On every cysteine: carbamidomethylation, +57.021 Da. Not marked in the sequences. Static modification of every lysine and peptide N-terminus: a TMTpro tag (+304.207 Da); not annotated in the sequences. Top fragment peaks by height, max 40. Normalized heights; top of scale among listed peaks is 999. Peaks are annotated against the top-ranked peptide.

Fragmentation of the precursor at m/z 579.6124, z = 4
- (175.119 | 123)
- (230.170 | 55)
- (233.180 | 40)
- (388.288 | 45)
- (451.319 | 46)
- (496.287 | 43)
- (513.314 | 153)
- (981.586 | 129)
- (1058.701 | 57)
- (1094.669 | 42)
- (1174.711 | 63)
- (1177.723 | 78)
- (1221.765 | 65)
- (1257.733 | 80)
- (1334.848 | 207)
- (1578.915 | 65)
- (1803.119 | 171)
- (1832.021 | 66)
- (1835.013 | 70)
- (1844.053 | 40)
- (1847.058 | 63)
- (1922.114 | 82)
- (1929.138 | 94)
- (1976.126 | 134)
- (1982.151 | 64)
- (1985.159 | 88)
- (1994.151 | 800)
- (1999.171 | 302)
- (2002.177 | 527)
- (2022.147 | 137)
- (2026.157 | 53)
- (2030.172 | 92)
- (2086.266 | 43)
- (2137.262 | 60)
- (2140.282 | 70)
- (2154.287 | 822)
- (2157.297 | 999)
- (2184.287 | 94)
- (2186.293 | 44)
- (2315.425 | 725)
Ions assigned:
y1 175.119
y4 513.314
y6 1058.701
y7 1221.765
y8 1334.848
y10 1578.915
b3 981.586
b4 1094.669
b5 1257.733
b7 1803.119
y4-NH3 496.287
precursor 2315.425
Hits:
* KEDLYLKPIQR (prob. 99%)
Modifications: only the fixed ones; Chemical formula: C88[13C]21H182N20[15N]6O27; Theoretical neutral mass: 2314.4194 Da; Precursor error: +0.5 ppm; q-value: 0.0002; Protein's organism: Rattus norvegicus; Order taken from the database: E2-D3, L6-K7, P8-Q10

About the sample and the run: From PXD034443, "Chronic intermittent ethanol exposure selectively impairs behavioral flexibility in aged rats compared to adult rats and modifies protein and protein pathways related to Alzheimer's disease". organism=Rattus norvegicus. Experimental condition: material: hippocampus; time: aged (70 weeks old at start); tmt mix: ethanol gavage and water gavage rats; fraction: 14. The peptides come from proteins digested with trypsin. Tandem mass spectra were obtained on Q Exactive HF.